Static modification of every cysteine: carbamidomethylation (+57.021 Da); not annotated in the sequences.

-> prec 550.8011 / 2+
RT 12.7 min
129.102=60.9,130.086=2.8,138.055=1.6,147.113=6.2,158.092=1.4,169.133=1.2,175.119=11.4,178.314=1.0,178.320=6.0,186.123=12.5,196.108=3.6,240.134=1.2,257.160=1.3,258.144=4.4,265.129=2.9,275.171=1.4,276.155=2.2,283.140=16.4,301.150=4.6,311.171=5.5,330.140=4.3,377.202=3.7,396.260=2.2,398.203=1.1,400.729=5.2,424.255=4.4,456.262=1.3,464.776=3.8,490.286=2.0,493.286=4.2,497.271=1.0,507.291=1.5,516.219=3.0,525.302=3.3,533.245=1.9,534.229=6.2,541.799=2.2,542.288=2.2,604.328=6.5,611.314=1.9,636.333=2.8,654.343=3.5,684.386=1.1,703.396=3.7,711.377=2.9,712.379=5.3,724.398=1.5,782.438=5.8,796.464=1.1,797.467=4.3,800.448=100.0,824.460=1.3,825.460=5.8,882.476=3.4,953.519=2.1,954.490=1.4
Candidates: {"DGKPVNLTEK": "99%"}
Modified residues: none; Intensity explained: 77%; Neutral mass: 1099.588 Da
Annotation: y7 800.448 | y1-18 129.102 | b3-18 283.140 | int GK 186.123 | y5 604.328 | y1 147.113 | y7-18 782.438 | int PVN 311.171 | y7(2+) 400.729 | b3 301.150 | y2-18 258.144 | int PVNL 424.255 | y9(2+) 493.286 | y8(2+) 464.776 | y3 377.202 | y6 703.396 | int PVNLTE 654.343 | int PVNLT 525.302 | y1-17 130.086 | precursor-18(2+) 541.799 | y2 276.155 | precursor-17(2+) 542.288 | y4 490.286 | b6 611.314 | b7 724.398 | b9 954.490 | y8-17(2+) 456.262 | b5-18(2+) 240.134 | b4 398.203 | b5 497.271

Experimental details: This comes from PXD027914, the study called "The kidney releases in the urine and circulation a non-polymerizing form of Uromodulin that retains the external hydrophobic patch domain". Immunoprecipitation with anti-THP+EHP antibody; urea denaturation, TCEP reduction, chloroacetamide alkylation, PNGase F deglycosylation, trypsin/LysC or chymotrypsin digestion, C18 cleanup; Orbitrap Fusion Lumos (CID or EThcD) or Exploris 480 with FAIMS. Conditions of this sample: organism: Homo sapiens; method: Orbitrap Fusion Lumos, trypsin digest, EThcD. Protease for the digest: trypsin. Fragmentation mode: HCD.